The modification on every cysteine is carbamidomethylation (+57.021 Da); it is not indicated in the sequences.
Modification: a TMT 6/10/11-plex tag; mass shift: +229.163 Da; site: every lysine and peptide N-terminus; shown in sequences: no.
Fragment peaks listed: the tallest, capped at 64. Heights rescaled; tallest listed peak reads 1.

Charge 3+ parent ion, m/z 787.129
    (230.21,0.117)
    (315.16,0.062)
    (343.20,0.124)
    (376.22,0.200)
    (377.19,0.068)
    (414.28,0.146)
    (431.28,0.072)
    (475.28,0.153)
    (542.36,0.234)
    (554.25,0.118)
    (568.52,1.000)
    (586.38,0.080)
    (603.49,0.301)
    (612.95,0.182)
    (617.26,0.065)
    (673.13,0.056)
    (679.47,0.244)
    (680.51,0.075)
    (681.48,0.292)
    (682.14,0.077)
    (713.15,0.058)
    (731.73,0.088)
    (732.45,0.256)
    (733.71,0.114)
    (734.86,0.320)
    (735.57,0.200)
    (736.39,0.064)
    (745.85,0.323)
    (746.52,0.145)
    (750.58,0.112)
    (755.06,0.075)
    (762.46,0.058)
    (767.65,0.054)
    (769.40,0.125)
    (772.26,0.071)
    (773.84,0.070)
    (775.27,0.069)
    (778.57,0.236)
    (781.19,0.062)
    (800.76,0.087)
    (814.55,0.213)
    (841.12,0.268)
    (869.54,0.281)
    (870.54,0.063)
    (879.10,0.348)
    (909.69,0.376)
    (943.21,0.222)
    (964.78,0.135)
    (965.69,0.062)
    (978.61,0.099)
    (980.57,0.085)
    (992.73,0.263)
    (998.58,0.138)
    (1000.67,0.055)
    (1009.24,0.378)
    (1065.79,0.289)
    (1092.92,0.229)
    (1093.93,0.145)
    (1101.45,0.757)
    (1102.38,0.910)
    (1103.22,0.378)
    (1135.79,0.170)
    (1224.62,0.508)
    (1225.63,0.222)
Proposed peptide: LAQHVKPEEHEQVK
Assignment confidence: confident
Close rivals: -
PTMs: only the fixed ones
Calculated monoisotopic mass: 2358.3628 Da
Matched intensity: 59%
Bond coverage: 12 of 13
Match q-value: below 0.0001
Protein match: Uveal autoantigen with coiled-coil domains and ankyrin repeats (UACA, Q9BZF9)
Position in protein: 678-691
Neutral mass: 2358.365 Da
Residues the ladder does not order: P7-E8
Annotated peaks:
y(1) 376.22
y(2) 475.28
y(3) 603.49
y(4) 732.45
y(5) 869.54
y(6) 998.58
y(8) 1224.62
y(8)²⁺ 612.95
y(10)²⁺ 841.12
y(11)²⁺ 909.69
y(13)²⁺ 1009.24
b(1) 343.20
b(2) 414.28
b(3) 542.36
b(4) 679.47
b(5) 778.57
b(6) 1135.79
b(6)²⁺ 568.52
b(8)²⁺ 681.48
b(9)²⁺ 745.85
b(10)²⁺ 814.55
b(11)²⁺ 879.10
b(12)²⁺ 943.21
b(13)²⁺ 992.73
y(6)-H2O 980.57
y(12)-H2O²⁺ 964.78
parent-H2O³⁺ 781.19
y(1) isotope 377.19
b(4) isotope 680.51
y(5) isotope 870.54
y(8) isotope 1225.63

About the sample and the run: Source organism: Homo sapiens. Proteolysis: trypsin. Fragment spectra were generated by CID and measured on Orbitrap Fusion. Low-resolution MS/MS; allow 0.5 m/z on fragment masses.